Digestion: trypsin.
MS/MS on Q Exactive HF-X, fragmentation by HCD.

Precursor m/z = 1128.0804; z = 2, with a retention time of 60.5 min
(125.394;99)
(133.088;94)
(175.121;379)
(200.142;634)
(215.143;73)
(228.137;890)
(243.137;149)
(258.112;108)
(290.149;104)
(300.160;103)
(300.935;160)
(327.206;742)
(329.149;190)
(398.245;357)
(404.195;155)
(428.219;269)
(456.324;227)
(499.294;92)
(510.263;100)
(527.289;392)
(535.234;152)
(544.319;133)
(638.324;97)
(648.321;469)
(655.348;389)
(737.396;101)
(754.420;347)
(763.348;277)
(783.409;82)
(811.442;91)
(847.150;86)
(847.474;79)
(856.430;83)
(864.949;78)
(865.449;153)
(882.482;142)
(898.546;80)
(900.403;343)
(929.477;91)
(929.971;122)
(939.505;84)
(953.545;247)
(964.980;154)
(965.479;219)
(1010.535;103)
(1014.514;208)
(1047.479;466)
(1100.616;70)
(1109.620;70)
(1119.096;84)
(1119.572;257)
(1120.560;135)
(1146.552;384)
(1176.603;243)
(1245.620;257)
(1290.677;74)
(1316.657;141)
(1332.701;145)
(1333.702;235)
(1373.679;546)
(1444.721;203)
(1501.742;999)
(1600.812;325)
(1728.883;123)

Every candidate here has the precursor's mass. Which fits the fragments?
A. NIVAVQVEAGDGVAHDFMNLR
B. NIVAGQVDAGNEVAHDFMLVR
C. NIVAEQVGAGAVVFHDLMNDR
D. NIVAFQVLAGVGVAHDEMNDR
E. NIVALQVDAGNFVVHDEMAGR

C; NIVAEQVGAGAVVFHDLMNDR. The matched b and y ions number 6 for A, 6 for B, 28 for C, 9 for D and 6 for E.

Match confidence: 0.99
Fragment annotation: 175.121 is y1 | 290.149 is y2 | 404.195 is y3 | 535.234 is y4 | 648.321 is y5 | 763.348 is y6 | 900.403 is y7 | 1047.479 is y8 | 1146.552 is y9 | 1245.620 is y10 | 1316.657 is y11 | 1373.679 is y12 | 1444.721 is y13 | 1501.742 is y14 | 1600.812 is y15 | 1728.883 is y16 | 964.980 is y18++ | 1014.514 is y19++ | 228.137 is b2 | 327.206 is b3 | 398.245 is b4 | 527.289 is b5 | 655.348 is b6 | 754.420 is b7 | 811.442 is b8 | 882.482 is b9 | 939.505 is b10 | 1010.535 is b11 | 856.430 is y16-NH3++ | 510.263 is b5-NH3 | 638.324 is b6-NH3 | 737.396 is b7-NH3 | 865.449 is b9-NH3 | 200.142 is a2 | 499.294 is a5 | 1119.572 is prec-NH3++ | 258.112 is int(EQ) | 300.160 is int(VAE) | 329.149 is int(AEQ) | 428.219 is int(VAEQ) | 965.479 is y18++ 13C